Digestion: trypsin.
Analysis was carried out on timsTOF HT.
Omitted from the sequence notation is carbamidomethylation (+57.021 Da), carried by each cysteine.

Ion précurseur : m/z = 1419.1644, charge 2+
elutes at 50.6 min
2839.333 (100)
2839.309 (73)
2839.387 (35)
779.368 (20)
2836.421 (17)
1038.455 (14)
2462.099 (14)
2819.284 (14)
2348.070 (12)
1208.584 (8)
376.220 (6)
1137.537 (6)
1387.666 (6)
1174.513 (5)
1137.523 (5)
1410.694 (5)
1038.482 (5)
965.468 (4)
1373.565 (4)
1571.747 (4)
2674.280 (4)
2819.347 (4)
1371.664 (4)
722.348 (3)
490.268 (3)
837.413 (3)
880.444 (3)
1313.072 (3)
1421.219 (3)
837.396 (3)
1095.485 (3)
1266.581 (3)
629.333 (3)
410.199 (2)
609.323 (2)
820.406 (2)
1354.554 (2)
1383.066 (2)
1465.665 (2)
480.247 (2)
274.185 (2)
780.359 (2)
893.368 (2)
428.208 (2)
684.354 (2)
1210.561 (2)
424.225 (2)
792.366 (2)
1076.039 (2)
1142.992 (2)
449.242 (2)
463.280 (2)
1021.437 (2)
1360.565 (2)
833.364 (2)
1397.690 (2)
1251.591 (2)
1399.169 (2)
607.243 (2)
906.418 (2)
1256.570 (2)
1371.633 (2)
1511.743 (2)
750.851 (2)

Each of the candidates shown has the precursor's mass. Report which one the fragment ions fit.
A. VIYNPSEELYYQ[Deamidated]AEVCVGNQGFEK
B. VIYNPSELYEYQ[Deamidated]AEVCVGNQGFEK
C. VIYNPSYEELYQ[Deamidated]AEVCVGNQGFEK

Answer: C
Matched b and y ion counts: 15 for A, 15 for B and 17 for C.

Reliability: probable, 85%
Peak labels:
376.220: b3+
480.247: y4+
490.268: b4+
722.348: y6+
779.368: y7+
837.413: b7+
1021.437: y9-NH3+
1038.455: y9+
1095.485: b9+
1137.537: y10+
1174.513: y20++
1208.584: b10+
1266.581: y11+
1313.072: y22++
1371.633: b11+
1571.747: b13+
2348.070: y20+
2462.099: y21+